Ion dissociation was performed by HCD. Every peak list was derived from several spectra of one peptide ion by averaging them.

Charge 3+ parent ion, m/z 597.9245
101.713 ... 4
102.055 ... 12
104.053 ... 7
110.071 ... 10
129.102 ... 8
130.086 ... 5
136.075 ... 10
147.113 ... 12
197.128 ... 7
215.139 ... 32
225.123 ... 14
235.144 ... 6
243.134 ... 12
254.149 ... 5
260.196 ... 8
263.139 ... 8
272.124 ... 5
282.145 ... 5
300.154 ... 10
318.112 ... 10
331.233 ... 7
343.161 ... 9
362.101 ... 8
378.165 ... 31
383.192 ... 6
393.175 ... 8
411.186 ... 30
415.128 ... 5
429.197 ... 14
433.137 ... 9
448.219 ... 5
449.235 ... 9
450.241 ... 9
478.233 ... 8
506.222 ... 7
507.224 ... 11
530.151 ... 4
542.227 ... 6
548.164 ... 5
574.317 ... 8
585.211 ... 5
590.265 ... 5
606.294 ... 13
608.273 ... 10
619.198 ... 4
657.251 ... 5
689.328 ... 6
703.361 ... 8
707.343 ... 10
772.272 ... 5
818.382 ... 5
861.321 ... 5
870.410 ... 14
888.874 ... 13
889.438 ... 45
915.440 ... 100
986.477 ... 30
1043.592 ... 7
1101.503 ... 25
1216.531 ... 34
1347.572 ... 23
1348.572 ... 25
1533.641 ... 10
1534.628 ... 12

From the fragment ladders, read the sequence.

The precursor ion at m/z 597.9245 carries charge 3+, so its neutral mass is 1790.752 Da.

y ions in order from the C-terminus, measured from water plus a proton (19.018):
y1 147.113: +128.095 = K
y2 260.196: +113.083 = L/I
y3 331.233: +71.037 = A
y5 574.317: +243.084 = perhaps D + Q, or E + N, or G + W (order unknown)
y6 703.361: +129.044 = E
y7 818.382: +115.021 = D
y8 915.440: +97.058 = P
y9 986.477: +71.037 = A
y10 1101.503: +115.026 = D
y11 1216.531: +115.028 = D
MH+ exceeds the last y ion by 575.23, corresponding to residues left unassigned

b series (read from the N-terminus; start 1.007, a proton):
b2 243.134: +242.127 = perhaps E + L/I, or K + N (order unknown)
b3 300.154: +57.020 = G
b4 429.197: +129.043 = E

From b 429.197, y 1216.531 and the neutral mass: 147.04 = M(+15.99)

Together the steps give [242.127]GEM(ox)DDAPDE[243.084]ALK, with each open stretch written as its mass. Leu and Ile weigh the same, so both are written L.

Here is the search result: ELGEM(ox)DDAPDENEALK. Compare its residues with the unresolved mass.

EL accounts for the 242.127 gap (calc. 242.127).
NE accounts for the 243.084 gap (calc. 243.086).
Calculated mass 1790.752 Da; observed 1790.752 Da.

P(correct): 99%
Fragment assignments: 102.06: a_1 | 104.05: imm. M | 129.10: y_1-H2O | 130.09: y_1-NH3 | 147.11: y_1 | 215.14: a_2 | 225.12: b_2-H2O | 243.13: b_2 | 260.20: y_2 | 282.15: b_3-H2O | 300.15: b_3 | 331.23: y_3 | 411.19: b_4-H2O | 429.20: b_4 | 574.32: y_5 | 585.21: int. PDENE | 703.36: y_6 | 818.38: y_7 | 915.44: y_8 | 986.48: y_9 | 1101.50: y_10 | 1216.53: y_11